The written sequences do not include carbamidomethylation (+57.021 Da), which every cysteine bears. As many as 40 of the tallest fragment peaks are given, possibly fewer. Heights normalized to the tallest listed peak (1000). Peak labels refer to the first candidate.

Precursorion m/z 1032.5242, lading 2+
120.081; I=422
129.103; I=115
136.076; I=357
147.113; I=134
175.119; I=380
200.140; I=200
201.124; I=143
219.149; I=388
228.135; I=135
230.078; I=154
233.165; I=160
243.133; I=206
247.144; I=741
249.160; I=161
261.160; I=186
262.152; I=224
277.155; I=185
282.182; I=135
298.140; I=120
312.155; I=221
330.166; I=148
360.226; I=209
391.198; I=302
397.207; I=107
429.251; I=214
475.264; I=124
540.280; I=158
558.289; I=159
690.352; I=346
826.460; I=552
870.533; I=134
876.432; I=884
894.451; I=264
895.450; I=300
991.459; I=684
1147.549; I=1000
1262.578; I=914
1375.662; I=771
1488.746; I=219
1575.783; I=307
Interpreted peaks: y1 175.12 | y2 262.15 | y4 475.26 | y6 690.35 | y7 876.43 | y8 991.46 | y10 1147.55 | y11 1262.58 | y12 1375.66 | y13 1488.75 | y14 1575.78 | b2 247.14 | b3 360.23 | b5-H2O 558.29 | a2 219.15 | internal SL 201.12 | internal FI-CO 233.17 | internal IE 243.13 | internal FI 261.16 | internal IES-H2O 312.16 | internal IES 330.17 | immonium F 120.08
Suggested sequence: VFIESLLDGVDWSQNVSR [0.99]
Modifications: none
Molecular formula: C92H142N24O30
Monoisotopic mass: 2063.0324 Da
Explained intensity: 70%
Bond coverage: 13 of 17
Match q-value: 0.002
Observed mass: 2063.034 Da
Specificity: one end was not made by the enzyme

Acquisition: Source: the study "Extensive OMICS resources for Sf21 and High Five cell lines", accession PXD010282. Organisms in this study: Spodoptera frugiperda and Trichoplusia ni. Sample conditions: strain: Sf21; material: cells; extract: tryptic peptides, high pH reversed-phase prefractionated; method: MaxQuant Andromeda peak list, HCD FTMS. Peptides were generated by digestion with trypsin. Fragment peaks have been charge-reduced to 1+ wherever their charge could be determined.